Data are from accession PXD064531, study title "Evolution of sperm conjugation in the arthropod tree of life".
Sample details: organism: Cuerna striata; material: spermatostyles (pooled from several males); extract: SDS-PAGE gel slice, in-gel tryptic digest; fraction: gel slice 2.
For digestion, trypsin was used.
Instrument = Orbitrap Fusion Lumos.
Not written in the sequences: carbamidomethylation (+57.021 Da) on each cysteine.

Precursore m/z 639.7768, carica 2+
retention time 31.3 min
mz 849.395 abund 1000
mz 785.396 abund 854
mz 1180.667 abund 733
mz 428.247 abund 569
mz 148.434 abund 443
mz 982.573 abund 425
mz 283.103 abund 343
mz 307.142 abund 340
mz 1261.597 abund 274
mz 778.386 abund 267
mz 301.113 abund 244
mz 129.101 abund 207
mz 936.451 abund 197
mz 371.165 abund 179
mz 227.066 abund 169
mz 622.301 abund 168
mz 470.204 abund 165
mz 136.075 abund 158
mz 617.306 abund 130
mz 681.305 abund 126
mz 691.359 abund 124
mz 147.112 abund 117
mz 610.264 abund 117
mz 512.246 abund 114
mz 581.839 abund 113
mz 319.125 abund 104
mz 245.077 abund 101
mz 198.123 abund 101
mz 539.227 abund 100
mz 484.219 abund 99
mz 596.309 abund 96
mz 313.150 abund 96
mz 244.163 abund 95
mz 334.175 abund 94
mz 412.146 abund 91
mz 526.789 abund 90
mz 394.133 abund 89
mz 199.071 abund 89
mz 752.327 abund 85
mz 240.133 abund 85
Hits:
- EDGQPAAANM(+15.99)MK, low, 50%
- EDGQPAAANMM(+15.99)K, low, 50%
The site of the modification is ambiguous.
Measured neutral mass: 1277.539 Da
Matched peaks (top candidate): 849.395 [y8+], 785.396 [y8-CH4SO+], 301.113 [internal DGQ], 129.101 [y1-H2O+], 227.066 [b2-H2O+], 617.306 [y6-CH4SO+], 681.305 [y6+], 147.112 [y1+], 610.264 [y5+], 245.077 [b2+], 539.227 [y4+], 412.146 [b4-H2O+], 240.133 [internal PAA]